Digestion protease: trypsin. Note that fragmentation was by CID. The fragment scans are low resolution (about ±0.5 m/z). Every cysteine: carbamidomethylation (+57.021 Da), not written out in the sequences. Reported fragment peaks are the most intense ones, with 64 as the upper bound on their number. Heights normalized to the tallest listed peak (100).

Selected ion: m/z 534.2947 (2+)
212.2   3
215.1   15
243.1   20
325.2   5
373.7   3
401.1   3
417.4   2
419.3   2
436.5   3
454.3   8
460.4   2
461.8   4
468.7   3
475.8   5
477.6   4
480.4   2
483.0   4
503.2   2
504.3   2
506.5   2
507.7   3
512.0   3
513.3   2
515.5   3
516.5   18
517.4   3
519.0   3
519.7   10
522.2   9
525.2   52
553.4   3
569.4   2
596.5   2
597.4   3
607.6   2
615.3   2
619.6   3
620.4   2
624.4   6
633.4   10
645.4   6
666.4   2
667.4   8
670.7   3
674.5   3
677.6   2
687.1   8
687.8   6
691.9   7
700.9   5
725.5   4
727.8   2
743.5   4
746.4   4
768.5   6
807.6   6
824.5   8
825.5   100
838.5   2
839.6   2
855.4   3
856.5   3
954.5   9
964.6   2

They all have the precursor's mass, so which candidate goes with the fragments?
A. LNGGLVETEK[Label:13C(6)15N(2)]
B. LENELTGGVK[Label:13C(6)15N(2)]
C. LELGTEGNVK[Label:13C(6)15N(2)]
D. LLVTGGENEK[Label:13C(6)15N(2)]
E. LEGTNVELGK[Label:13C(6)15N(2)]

The answer is LEGTNVELGK[Label:13C(6)15N(2)], option E. Compare the matched b and y ions: 2 for A, 4 for B, 4 for C, 3 for D and 14 for E.

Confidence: firm, 99%
Interpreted peaks:
y2: 212.2
a2: 215.1
b2: 243.1
y3: 325.2
y4: 454.3
parent-H2O++: 525.2
y5: 553.4
b6-NH3: 597.4
y6: 667.4
b7: 743.5
y7: 768.5
y8: 825.5
b8-H2O: 838.5
b8: 856.5
y9: 954.5